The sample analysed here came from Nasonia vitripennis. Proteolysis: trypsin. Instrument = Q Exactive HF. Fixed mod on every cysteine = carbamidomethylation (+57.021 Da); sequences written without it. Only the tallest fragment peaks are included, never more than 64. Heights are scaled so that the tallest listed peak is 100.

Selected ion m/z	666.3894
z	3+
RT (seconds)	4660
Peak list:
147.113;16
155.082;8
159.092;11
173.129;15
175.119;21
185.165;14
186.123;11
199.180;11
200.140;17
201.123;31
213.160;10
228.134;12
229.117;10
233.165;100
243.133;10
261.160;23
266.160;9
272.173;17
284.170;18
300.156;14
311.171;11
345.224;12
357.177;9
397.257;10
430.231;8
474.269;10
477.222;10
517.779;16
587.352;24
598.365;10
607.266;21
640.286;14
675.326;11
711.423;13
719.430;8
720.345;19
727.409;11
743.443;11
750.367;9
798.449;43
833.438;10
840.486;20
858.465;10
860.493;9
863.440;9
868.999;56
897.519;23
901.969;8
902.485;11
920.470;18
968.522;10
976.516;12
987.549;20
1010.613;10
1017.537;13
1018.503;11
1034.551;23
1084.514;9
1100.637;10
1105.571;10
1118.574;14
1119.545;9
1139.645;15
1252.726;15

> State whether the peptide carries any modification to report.
None to report.

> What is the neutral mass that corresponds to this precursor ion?
The calculation (m/z − 1.00728) × 3 returns 1996.146 Da.

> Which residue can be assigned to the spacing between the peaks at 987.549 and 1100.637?
Gap of 113.088 observed, consistent with residue mass 113.084 for leucine or isoleucine (L/I).

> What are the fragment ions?
147.11 [y1 +K], 284.17 [y2 +H], 397.26 [y3 +L], 711.42 [y6 +NSI], 798.45 [y7 +S], 897.52 [y8 +V], 1010.61 [y9 +I], 1139.65 [y10 +E], 1252.73 [y11 +L], 719.43 [y13++ +GK], 840.49 [y15++ +EL], 869.00 [y16++ +G], 261.16 [b2 +FI], 987.55 [b9], 1100.64 [b10 +I], 266.16 [y2-H2O], 860.49 [y16-NH3++], 727.41 [b7-H2O], 233.17 [a2], 173.13 [int(SI-CO)], 185.17 [int(IV-CO)], 186.12 [int(GK)], 201.12 [int(SI)], 213.16 [int(IV)], 243.13 [int(EL)], 300.16 [int(IGE)]

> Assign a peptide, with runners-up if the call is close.
FIGELGKLEIVSNSILHK (90%)
Likely also present: NLEILENAFNR, charge 2, m/z 666.85; its peaks: 175.12 [y1], 228.13 [b2], 357.18 [b3], 863.44 [y7], 976.52 [y8], 1105.57 [y9]